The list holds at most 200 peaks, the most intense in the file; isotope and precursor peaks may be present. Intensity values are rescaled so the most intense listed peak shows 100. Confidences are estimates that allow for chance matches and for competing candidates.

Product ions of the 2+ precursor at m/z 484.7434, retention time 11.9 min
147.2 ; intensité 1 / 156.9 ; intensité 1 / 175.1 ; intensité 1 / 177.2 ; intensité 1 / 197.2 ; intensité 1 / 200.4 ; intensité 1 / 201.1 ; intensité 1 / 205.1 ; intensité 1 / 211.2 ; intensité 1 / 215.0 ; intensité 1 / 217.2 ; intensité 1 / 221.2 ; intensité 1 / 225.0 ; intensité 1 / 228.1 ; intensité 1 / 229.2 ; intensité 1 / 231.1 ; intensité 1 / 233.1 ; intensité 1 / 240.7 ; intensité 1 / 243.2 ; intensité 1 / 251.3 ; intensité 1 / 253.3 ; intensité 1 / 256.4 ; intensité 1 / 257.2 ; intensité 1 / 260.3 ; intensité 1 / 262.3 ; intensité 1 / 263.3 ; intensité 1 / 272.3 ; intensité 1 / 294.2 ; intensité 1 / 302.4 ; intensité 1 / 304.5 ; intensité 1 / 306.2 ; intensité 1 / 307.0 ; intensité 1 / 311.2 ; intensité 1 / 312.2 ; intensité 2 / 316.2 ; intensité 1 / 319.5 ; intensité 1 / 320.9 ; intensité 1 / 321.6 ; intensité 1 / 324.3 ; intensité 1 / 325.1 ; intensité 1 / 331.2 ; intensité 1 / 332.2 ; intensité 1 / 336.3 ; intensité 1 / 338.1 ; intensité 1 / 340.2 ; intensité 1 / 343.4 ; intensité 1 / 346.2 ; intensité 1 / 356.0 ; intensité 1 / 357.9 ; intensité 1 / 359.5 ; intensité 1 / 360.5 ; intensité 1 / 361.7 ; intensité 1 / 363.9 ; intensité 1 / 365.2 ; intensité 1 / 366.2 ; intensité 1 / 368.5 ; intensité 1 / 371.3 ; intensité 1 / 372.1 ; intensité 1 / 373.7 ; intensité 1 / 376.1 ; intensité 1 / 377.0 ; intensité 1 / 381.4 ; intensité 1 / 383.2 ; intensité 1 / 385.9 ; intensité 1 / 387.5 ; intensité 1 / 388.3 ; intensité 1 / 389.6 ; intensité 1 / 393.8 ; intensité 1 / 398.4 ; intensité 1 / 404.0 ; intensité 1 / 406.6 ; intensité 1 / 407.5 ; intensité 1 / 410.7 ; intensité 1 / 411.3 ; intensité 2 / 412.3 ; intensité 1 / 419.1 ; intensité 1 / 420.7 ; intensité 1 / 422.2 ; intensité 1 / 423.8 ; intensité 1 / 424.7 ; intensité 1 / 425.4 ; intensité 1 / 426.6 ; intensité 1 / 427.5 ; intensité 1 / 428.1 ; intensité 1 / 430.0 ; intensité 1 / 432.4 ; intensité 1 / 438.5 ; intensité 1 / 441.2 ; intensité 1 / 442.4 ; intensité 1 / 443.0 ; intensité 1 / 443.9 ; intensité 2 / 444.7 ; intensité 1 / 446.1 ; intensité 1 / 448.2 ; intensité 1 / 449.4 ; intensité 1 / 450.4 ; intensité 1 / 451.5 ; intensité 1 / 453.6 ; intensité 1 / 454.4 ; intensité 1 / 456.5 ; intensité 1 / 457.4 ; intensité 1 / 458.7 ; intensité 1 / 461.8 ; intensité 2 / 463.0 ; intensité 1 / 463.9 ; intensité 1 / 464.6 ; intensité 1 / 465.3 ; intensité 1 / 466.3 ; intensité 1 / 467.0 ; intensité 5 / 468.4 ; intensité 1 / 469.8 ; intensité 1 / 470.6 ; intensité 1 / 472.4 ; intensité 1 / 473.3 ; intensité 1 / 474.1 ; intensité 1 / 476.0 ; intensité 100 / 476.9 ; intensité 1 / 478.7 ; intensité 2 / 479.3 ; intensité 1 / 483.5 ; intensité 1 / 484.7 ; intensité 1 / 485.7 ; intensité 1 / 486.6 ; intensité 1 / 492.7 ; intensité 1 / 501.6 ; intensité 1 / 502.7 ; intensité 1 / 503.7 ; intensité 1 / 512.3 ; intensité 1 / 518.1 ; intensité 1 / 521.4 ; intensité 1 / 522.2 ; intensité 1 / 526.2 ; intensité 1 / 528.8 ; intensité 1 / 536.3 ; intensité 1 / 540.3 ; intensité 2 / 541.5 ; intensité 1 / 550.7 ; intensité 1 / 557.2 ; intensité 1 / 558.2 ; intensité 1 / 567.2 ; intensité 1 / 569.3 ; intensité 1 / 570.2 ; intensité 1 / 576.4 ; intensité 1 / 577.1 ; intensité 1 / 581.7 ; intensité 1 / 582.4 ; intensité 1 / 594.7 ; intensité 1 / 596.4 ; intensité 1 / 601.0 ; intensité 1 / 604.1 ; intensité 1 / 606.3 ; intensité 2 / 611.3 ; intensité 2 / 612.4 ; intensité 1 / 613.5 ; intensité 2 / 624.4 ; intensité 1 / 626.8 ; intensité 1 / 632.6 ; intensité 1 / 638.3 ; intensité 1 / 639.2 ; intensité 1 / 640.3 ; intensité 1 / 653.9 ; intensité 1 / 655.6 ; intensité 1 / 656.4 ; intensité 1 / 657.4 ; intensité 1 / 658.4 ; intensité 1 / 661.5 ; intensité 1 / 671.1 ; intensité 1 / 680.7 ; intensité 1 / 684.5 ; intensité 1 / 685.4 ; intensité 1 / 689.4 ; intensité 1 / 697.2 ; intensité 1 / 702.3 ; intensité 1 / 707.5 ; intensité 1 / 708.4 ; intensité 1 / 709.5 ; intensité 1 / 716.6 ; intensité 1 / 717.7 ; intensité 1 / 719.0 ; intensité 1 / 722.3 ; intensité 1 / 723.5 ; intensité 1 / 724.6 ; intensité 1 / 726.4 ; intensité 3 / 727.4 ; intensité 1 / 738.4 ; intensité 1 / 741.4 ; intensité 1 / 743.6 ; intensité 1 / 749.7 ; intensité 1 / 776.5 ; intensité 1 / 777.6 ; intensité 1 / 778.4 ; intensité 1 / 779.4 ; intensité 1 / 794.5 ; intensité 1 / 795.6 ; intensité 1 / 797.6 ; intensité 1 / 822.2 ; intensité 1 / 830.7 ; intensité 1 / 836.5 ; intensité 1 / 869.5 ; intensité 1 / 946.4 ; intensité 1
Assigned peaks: 312.2 is y2, 726.4 is y6, 476.0 is precursor-H2O²⁺, 727.4 is y6+i
Sequences that fit:
#1 ELDAEVHR, confident
Mods: none
Calculated monoisotopic mass: 967.4723 Da
Share of listed intensity explained: 59%
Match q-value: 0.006
Order taken from the database: E1-L2, D3-V6, H7-R8

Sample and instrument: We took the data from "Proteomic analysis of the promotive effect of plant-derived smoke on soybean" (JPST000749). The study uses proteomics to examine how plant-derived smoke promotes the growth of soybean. Conditions of this sample: organism: Glycine max (soybean). Digestion was done with trypsin. Source instrument: LTQ Orbitrap. Low-resolution MS/MS; allow 0.5 m/z on fragment masses.